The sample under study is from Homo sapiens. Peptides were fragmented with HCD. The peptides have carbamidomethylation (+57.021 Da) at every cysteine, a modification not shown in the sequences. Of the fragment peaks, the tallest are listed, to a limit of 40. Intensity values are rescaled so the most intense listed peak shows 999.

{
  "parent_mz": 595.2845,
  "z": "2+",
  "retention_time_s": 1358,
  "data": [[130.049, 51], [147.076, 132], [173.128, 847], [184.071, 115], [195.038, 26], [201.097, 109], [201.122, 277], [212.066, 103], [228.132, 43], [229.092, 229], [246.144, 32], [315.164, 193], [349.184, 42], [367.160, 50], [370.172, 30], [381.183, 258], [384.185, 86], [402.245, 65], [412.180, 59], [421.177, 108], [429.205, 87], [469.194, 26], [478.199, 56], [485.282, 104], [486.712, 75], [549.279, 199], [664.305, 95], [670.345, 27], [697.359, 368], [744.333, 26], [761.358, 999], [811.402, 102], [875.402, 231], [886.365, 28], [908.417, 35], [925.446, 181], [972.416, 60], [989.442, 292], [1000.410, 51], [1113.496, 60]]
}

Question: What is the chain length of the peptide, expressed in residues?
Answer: Residue count: 10.

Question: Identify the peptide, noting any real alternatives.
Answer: SINNPDM(+15.99)RVQ
How sure: 0.99
Could also be: none close

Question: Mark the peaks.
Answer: y1-NH3 at 130.049; y1 at 147.076; a2 at 173.128; int. NN-CO at 201.097; b2 at 201.122; y2-H2O at 228.132; int. NN at 229.092; y2 at 246.144; b3 at 315.164; y6-CH4SO 2+ at 349.184; y6 2+ at 381.183; y3 at 402.245; b4-NH3 at 412.180; b4 at 429.205; y4-CH4SO at 485.282; y8-NH3 2+ at 486.712; y4 at 549.279; y5 at 664.305; y6-CH4SO at 697.359; y6-NH3 at 744.333; y6 at 761.358; y7-CH4SO at 811.402; y7 at 875.402; y8-CH4SO at 925.446; y8-NH3 at 972.416; y8 at 989.442

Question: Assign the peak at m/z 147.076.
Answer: Assignment for m/z 147.076: y1, i.e. the last residue (Q), charge 1+.

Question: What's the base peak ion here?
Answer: The peak at m/z 761.358 is the ion y6, which here means the last 6 residues (PDMRVQ), charge 1+.